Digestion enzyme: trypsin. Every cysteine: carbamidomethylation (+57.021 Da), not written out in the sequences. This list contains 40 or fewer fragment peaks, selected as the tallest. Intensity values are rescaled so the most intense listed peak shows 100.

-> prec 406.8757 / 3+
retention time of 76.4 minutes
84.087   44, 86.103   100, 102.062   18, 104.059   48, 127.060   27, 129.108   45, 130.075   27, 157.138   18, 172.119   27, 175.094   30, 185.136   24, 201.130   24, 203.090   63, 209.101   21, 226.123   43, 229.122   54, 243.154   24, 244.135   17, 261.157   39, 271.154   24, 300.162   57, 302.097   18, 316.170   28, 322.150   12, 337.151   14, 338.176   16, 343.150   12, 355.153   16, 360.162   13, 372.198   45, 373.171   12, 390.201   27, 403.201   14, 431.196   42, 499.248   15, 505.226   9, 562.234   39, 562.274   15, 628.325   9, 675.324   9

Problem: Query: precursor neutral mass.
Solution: It is 1217.605 Da, since (m/z − 1.00728) × 3 gives that value.

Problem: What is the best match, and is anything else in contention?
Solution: MALDLLGDENK - 0.99

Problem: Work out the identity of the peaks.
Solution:
203.090 → b2
300.162 → internal-ALD
372.198 → y3-H2O
431.196 → b4
261.157 → y2
175.094 → a2
316.170 → b3
390.201 → y3
302.097 → internal-GDE
244.135 → y2-NH3
338.176 → y6^2
403.201 → a4
373.171 → y3-NH3
505.226 → y4
675.324 → y6

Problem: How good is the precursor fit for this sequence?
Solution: Calculation gives m/z 406.8727, hence an error of +7.4 ppm.

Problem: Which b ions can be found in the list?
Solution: b2, b3 and b4.

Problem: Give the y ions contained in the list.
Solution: y2, y3, y4 and y6.